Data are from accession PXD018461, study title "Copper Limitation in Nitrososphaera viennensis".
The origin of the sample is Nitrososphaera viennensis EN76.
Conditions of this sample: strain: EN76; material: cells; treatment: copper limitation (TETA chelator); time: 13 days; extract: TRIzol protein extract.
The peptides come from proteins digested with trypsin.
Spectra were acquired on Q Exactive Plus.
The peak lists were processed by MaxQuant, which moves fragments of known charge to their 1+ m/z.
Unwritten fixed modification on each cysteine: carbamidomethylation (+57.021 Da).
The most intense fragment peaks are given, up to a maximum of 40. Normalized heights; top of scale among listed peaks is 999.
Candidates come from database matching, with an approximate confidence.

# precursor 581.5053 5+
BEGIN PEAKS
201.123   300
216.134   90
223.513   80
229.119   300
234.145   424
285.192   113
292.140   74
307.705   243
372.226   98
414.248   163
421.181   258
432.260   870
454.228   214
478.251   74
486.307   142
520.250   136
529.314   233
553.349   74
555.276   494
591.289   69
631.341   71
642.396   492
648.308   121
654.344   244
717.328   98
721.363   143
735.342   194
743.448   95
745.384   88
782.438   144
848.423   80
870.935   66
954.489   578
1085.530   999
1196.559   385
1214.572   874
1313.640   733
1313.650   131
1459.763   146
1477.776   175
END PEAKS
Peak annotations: 201.123: internal-SI, 216.134: y2-H2O+, 229.119: internal-EV, 234.145: y2+, 285.192: b3+, 292.140: internal-PGH, 372.226: b7++, 414.248: b4-H2O+, 421.181: internal-PGHE, 432.260: b4+, 454.228: y4+, 486.307: internal-KFPL, 520.250: internal-PGHEV, 529.314: b5+, 555.276: y5+, 591.289: internal-PGHEVA, 642.396: b6+, 654.344: y6+, 743.448: b7+, 782.438: y7+, 954.489: y9+, 1085.530: y10+, 1196.559: y11-H2O+, 1214.572: y11+, 1313.640: y12+, 1459.763: b15-H2O+, 1477.776: b15+
Match: GVKFPLTPGHEVAGSIVEMGDKVTGYSK (prob. 99%)
Modified residues: none | Elemental formula: C130H207N33O40S | Monoisotopic mass: 2902.4899 Da | Bonds covered: 15 of 27 | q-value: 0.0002 | Protein's organism: Nitrososphaera viennensis | Neutral mass: 2902.490 Da | Stretches of unproven order: G1-K3, P8-S15, G20-D21, G25-Y26, S27-K28